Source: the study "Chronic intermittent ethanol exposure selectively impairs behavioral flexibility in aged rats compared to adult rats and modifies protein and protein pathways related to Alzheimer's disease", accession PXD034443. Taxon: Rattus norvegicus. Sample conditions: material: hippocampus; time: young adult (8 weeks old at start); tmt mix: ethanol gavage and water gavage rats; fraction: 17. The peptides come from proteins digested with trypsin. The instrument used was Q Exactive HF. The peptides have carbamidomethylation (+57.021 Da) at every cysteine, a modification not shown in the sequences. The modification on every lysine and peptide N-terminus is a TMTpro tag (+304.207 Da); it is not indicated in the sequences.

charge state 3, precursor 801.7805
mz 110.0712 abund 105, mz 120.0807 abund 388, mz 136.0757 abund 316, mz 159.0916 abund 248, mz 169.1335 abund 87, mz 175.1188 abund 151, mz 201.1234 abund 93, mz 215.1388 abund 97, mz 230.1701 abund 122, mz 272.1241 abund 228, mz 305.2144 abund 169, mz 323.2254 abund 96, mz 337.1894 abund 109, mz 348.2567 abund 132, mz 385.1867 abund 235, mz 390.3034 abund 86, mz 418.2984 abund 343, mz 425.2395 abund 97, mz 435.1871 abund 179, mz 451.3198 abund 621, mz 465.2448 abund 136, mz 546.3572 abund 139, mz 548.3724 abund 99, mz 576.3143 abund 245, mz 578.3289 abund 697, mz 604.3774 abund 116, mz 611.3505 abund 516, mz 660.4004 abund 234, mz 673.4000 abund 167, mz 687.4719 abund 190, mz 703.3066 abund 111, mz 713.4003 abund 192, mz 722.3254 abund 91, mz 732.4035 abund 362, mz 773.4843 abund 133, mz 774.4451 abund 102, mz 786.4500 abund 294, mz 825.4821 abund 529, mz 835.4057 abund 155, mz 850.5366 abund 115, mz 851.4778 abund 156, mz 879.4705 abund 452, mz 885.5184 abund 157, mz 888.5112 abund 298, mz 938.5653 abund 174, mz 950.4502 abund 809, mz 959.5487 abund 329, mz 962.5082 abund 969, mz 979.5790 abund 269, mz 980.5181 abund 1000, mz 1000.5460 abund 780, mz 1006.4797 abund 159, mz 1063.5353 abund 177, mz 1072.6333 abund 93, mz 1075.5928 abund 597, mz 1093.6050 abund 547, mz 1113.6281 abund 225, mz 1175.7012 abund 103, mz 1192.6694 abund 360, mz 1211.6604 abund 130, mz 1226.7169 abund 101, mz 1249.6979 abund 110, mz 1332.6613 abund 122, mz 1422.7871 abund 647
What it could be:
1. CLPGFTLVGSEILTCK, probability 99%
Precursor mass error: -0.1 ppm | Explained intensity: 46% | Backbone bonds with an ion: 12 of 15 | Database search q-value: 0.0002 | Precursor neutral mass: 2402.320 Da | Order not shown by the fragments: P3-G4, S10-E11, L13-T14
Assignments:
120.0807 → F immonium
215.1388 → internal TL
305.2144 → intact tag
451.3198 → y(1)
465.2448 → b(1)
578.3289 → b(2)
611.3505 → y(2)
732.4035 → b(4)
825.4821 → y(4)
851.4778 → a(5)
879.4705 → b(5)
938.5653 → y(5)
962.5082 → b(6)-H2O
980.5181 → b(6)
1075.5928 → b(7)-H2O
1093.6050 → b(7)
1192.6694 → b(8)
1211.6604 → y(8)
1249.6979 → b(9)